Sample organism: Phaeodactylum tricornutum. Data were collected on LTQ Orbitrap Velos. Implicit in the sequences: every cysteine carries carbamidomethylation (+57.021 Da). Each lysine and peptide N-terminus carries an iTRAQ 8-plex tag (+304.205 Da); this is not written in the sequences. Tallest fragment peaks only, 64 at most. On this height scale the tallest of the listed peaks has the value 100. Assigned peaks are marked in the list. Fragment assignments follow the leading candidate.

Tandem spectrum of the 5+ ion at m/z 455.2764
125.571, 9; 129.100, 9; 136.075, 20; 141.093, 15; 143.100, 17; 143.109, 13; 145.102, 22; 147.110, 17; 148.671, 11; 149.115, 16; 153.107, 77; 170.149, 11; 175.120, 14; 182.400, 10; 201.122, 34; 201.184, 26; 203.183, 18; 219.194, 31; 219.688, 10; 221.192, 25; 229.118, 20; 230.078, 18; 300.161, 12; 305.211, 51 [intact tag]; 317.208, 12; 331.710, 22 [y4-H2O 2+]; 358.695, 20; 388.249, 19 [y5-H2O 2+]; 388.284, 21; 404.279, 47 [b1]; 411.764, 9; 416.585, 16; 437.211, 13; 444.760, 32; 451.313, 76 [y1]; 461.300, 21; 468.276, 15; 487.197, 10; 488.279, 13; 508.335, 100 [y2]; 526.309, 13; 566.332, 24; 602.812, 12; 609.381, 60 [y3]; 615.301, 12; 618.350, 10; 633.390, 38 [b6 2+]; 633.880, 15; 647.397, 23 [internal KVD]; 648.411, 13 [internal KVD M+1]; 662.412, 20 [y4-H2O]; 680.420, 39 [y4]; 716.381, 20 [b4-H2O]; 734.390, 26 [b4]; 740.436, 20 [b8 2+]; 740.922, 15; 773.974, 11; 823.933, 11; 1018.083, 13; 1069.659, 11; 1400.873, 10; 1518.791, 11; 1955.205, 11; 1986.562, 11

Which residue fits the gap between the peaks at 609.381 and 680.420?
Observed 71.039, residue mass 71.037, matched to alanine (A).

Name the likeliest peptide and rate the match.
{"VNDTVKVDLATGK": "99%"}

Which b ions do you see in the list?
b1, b4, b6 and b8.

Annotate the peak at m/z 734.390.
The signal at m/z 734.390 is annotated b4: the first 4 residues (VNDT), charge 1+.

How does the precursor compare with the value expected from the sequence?
That is an error of -4.8 ppm, since the calculated m/z is 455.2786.

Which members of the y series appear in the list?
y1, y2, y3 and y4.